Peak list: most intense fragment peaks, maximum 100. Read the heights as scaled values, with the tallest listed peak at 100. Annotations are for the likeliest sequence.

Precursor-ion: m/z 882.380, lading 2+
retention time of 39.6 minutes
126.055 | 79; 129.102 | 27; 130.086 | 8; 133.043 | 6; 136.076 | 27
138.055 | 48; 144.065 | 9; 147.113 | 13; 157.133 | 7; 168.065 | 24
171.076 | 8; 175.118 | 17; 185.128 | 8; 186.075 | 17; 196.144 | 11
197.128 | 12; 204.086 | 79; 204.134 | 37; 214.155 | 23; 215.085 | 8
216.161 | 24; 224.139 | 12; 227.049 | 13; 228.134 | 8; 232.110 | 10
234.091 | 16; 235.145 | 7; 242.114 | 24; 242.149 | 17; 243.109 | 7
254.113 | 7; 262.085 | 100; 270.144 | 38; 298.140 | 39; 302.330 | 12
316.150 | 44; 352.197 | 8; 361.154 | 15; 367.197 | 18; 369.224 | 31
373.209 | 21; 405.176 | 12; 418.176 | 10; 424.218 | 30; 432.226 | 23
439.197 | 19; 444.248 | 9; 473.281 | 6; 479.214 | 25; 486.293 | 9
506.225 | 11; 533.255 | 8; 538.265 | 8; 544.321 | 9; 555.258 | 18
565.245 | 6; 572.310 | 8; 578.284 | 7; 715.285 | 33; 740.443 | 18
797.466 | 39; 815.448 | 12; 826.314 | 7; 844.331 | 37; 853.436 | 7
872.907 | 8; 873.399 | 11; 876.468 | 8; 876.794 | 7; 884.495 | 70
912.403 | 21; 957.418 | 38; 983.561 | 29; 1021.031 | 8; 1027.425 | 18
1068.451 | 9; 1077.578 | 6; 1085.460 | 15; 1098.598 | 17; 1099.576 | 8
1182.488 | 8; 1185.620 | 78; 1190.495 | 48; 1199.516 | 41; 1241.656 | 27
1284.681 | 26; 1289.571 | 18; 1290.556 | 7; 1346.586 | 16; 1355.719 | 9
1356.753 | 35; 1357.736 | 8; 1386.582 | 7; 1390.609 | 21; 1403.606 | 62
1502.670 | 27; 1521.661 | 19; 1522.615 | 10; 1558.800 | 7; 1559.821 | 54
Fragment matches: y1 +K 147.113; y2 +G 204.134; y3 +Y 367.197; y4 +G 424.218; y5 +M 555.258; y6 +C[Carbamidomethyl] 715.285; y7 +E 844.331; y8 +L 957.418; y8²⁺ 479.214; y10 +NQ 1199.516; y11 +F 1346.586; y12 +G 1403.606; y13 +V 1502.670; b2 +TC[Carbamidomethyl] 262.085; b3 +V 361.154; b4 +G 418.176; b5 +F 565.245; y1-H2O 129.102; y1-NH3 130.086; y7-H2O 826.314; y9-NH3 1068.451; y10-NH3 1182.488; y12-NH3 1386.582; a2 234.091; C(cam) immonium 133.043; Y immonium 136.076
Best match: TC[Carbamidomethyl]VGFNQLEC[Carbamidomethyl]MGYGK
How sure: secure
Monoisotopic mass: 1762.7477 Da; Share of listed intensity explained: 30%; Cleavages seen: 12 of 14; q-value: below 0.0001; Measured neutral mass: 1762.745 Da; Residues whose order the peaks leave open: T1-C2, N6-Q7

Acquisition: Species sampled: Giardia duodenalis assemblage B. Sample details: strain: WBC6; material: trophozoites; genotype: wild type (untransfected); medium: modified TYI-S-33. Protease for the digest: trypsin. Fragment spectra were generated by HCD and measured on Q Exactive HF.